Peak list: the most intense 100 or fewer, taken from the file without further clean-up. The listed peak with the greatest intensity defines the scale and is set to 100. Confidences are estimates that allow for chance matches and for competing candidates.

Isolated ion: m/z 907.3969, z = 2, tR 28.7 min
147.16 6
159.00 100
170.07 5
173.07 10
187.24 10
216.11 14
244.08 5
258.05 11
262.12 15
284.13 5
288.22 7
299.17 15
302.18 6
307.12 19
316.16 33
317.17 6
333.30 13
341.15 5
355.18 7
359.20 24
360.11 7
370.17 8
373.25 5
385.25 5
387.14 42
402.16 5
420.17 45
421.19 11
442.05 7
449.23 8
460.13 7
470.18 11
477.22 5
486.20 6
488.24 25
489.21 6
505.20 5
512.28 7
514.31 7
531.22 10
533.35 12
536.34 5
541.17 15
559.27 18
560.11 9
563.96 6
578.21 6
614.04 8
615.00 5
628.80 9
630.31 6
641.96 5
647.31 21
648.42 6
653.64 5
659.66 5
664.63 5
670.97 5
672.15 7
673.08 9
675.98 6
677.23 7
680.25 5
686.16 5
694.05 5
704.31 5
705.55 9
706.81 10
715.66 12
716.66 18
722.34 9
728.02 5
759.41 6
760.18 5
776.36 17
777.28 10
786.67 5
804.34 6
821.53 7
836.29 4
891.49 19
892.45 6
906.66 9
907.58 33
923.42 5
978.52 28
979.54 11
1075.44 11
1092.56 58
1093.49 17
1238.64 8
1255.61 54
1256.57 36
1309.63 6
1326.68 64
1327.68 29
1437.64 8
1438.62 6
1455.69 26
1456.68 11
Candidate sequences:
- TAWEAYNSDENISADK (99%)
Modified residues: none
Molecular formula: C77H112N20O31
Theoretical neutral mass: 1812.7802 Da
Precursor error: -0.5 ppm
Explained intensity: 66%
Cleavages seen: 14 of 15
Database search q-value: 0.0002
Protein: Transcriptional regulator MraZ (mraZ, B8I6G5)
Protein's organism: Ruminiclostridium cellulolyticum
Observed mass: 1812.779 Da
Assigned peaks: 147.16 y1; 159.00 W immonium; 173.07 b2; 244.08 y2-H2O; 262.12 y2; 316.16 y3-NH3; 333.30 y3; 341.15 b3-H2O; 359.20 b3; 360.11 b3 13C; 402.16 y4-H2O; 420.17 y4; 421.19 y4 13C; 460.13 a4; 470.18 b4-H2O; 488.24 b4; 489.21 b4 13C; 531.22 a5; 533.35 y5; 541.17 b5-H2O; 559.27 b5; 630.31 y6-NH3; 647.31 y6; 648.42 y6 13C; 704.31 b6-H2O; 722.34 b6; 759.41 y7-NH3; 776.36 y7; 777.28 y7 13C; 821.53 y14++; 836.29 b7; 891.49 y8; 892.45 y8 13C; 923.42 b8; 978.52 y9; 979.54 y9 13C; 1075.44 y10-NH3; 1092.56 y10; 1093.49 y10 13C; 1238.64 y11-NH3; 1255.61 y11; 1256.57 y11 13C; 1309.63 y12-NH3; 1326.68 y12; 1327.68 y12 13C; 1437.64 y13-H2O; 1455.69 y13; 1456.68 y13 13C

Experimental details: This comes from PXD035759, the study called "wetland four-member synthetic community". Sample conditions: organism: Ruminiclostridium cellulolyticum + Desulfovibrio vulgaris + Methanospirillum hungatei + Methanosaeta concilii; strain: H10 + Hildenborough + JF-1 + GP6; material: cells (quad-culture cell pellet); medium: modified VM medium with 10 g/L cellulose. The sample was digested using trypsin. Run on LTQ Orbitrap Elite, fragmented with HCD. Fragment masses are of low resolution, good to about 0.5 m/z.